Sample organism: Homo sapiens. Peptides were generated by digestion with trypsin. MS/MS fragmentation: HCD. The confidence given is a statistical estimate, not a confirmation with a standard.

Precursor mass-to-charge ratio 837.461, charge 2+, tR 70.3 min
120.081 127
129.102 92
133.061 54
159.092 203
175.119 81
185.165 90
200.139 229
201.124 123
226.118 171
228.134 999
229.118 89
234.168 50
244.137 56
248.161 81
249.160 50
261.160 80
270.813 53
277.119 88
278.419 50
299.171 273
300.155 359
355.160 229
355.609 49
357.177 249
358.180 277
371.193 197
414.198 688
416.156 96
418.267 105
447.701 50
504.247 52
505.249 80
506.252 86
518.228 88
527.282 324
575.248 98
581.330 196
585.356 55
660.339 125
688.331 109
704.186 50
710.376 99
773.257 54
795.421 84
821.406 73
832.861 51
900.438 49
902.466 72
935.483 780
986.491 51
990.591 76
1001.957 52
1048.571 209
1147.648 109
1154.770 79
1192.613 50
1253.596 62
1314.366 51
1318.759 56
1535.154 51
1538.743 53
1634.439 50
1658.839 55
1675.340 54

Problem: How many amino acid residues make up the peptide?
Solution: 15 amino acid residues.

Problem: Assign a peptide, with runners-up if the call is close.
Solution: [Carbamyl]-ALADIVIPQEYGITK (very high)

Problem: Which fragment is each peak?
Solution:
228.134: b2
935.483: y8
414.198: b4
300.155: internal LAD
527.282: b5
299.171: b3
355.160: internal PQE
200.139: a2
1048.571: y9
581.330: y5
226.118: internal PQ
201.124: internal DI-CO
1147.648: y10
688.331: internal PQEYGI
418.267: y4
710.376: y6
575.248: internal PQEYG
129.102: y1-H2O
229.118: internal DI
518.228: internal PQEY
248.161: y2
821.406: y7-NH3